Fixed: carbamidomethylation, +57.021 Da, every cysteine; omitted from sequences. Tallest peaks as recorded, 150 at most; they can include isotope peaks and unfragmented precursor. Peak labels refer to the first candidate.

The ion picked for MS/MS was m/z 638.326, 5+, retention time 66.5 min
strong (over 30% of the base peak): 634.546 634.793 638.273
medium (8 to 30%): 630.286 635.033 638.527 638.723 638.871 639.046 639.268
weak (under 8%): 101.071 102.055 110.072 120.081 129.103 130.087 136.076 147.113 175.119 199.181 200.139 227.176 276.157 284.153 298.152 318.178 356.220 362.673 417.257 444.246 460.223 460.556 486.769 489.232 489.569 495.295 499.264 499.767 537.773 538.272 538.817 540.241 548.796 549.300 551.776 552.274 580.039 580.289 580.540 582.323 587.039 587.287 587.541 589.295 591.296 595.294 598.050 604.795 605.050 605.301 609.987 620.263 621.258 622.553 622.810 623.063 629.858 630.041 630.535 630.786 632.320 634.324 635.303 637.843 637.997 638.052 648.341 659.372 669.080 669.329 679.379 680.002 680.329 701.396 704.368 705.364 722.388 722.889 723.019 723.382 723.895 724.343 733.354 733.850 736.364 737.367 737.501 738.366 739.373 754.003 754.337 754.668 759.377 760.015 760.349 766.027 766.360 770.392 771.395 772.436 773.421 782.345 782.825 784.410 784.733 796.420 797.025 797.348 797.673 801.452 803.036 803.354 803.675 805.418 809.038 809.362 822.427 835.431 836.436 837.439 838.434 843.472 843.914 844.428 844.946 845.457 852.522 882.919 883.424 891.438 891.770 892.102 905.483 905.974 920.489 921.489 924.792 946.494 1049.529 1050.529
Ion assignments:
m/z 102.055: immonium E
m/z 110.072: immonium H
m/z 120.081: immonium F
m/z 129.103: y1-H2O
m/z 130.087: y1-NH3
m/z 147.113: y1
m/z 298.152: b5^2+
m/z 318.178: y3
m/z 362.673: b6^2+
m/z 460.223: b12^3+
m/z 460.556: b12^3+ isotope
m/z 489.232: b13^3+
m/z 489.569: b13^3+ isotope
m/z 551.776: b10^2+
m/z 552.274: b10^2+ isotope
m/z 595.294: b5
m/z 648.341: y13^2+
m/z 701.396: y7
m/z 724.343: b6
m/z 733.354: b13^2+
m/z 733.850: b13^2+ isotope
m/z 772.436: y8
m/z 796.420: y16-H2O^2+
m/z 805.418: y16^2+
m/z 843.472: y9
m/z 882.919: b16^2+
m/z 883.424: b16^2+ isotope
m/z 891.438: b25^3+
m/z 891.770: b25^3+ isotope
m/z 892.102: b25^3+ 2nd isotope
m/z 905.483: y18^2+
Peptide matches:
  ARETHELGAHFESLADKVTDHAAANVVGNK - strong
Calculated monoisotopic mass: 3186.5806 Da
Explained intensity: 8%
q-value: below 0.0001
Measured neutral mass: 3186.594 Da
Residues the ladder does not order: A1-H5, L7-H10, F11-E12, A15-D16, V18-H21, A24-N25, G28-N29

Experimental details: The sample: material: tempeh; extract: SDS lysate, S-Trap tryptic peptides. Proteins were cut into peptides with trypsin. Fragmentation by HCD; spectra measured on Orbitrap Exploris 480.